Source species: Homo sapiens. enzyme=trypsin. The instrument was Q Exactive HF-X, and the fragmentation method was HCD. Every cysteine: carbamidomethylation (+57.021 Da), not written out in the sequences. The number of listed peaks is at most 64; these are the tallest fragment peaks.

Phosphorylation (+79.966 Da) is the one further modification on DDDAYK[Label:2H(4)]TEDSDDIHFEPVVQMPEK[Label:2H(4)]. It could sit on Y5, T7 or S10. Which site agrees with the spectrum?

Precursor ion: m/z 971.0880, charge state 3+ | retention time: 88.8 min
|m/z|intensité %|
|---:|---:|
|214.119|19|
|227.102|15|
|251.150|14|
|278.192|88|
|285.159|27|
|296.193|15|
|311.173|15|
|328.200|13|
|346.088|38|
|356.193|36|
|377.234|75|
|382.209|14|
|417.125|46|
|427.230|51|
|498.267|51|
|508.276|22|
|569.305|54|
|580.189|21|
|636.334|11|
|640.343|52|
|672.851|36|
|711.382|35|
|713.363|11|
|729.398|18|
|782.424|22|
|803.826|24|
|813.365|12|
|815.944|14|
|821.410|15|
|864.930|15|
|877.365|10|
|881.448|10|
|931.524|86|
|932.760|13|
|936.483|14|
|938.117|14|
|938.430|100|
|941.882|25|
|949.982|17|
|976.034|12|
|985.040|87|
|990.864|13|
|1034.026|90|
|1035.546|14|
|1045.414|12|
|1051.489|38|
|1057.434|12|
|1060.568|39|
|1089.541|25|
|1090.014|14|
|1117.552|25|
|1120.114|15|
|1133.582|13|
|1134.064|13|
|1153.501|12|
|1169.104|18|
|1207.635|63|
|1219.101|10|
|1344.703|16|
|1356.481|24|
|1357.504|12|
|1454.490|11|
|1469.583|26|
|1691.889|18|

S10, not T7, is consistent with b7 at 813.365 and b9 at 1057.434. ion(s): b5 at 580.189, b7 at 813.365 and b9 at 1057.434 | fits: S10 | does not fit: Y5. The site of modification is S10; the peptide is DDDAYK[Label:2H(4)]TEDS[Phospho]DDIHFEPVVQMPEK[Label:2H(4)].

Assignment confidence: high, 95%
Annotation: 938.430: prec-H3PO4+++, 931.524: y8, 377.234: y3, 1207.635: y10, 417.125: b4, 1060.568: y9, 1051.489: y18-H3PO4++, 346.088: b3, 672.851: y11++, 1469.583: b13-H3PO4, 1117.552: y19-H3PO4++, 941.882: b16-H3PO4++, 803.826: b14-H3PO4++, 508.276: y4, 580.189: b5, 729.398: y12++, 1344.703: y11, 227.102: internal EP, 296.193: internal YK[Label:2H(4)], 251.150: internal IH, 990.864: b16++, 813.365: b7, 1153.501: b20-H3PO4++, 1057.434: b9, 636.334: y5, 1454.490: b12, 877.365: b15-H3PO4++